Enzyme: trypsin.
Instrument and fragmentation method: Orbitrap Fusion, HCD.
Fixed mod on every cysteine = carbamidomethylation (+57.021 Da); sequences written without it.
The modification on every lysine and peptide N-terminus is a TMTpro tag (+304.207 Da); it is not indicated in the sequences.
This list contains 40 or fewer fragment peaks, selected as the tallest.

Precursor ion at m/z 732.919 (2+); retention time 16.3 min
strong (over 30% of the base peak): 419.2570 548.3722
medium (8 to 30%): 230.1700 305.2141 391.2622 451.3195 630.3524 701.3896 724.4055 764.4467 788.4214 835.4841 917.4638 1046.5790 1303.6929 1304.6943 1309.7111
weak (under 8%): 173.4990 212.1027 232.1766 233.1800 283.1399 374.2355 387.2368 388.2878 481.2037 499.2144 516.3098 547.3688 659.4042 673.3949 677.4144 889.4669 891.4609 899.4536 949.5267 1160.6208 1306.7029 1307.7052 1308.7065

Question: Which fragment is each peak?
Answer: y1 +K (451.3195), y2 +P (548.3722), y3 +E (677.4144), y4 +S (764.4467), y5 +A (835.4841), y6 +N (949.5267), y7 +P (1046.5790), b1 +N (419.2570), b2 +P (516.3098), b3 +N (630.3524), b4 +A (701.3896), b5 +S (788.4214), b6 +E (917.4638), y3-H2O (659.4042), b6-H2O (899.4536), a1 (391.2622), a4 (673.3949), a6 (889.4669), precursor-NH3^2+ (724.4055), int(PN) (212.1027), int(PNA) (283.1399), int(PNASE) (499.2144), whole tag (305.2141)

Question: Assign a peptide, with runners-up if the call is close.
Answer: NPNASEPK
Assignment confidence: 0.99

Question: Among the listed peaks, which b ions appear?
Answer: b1, b2, b3, b4, b5 and b6.

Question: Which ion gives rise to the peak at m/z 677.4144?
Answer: m/z 677.4144 is due to y3, that is, the last 3 residues (EPK), charge 1+.

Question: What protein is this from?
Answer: Sodium/potassium-transporting ATPase subunit alpha-1 (Atp1a1, P06685), residues 495 to 502; number of other genes with the same peptide: 1.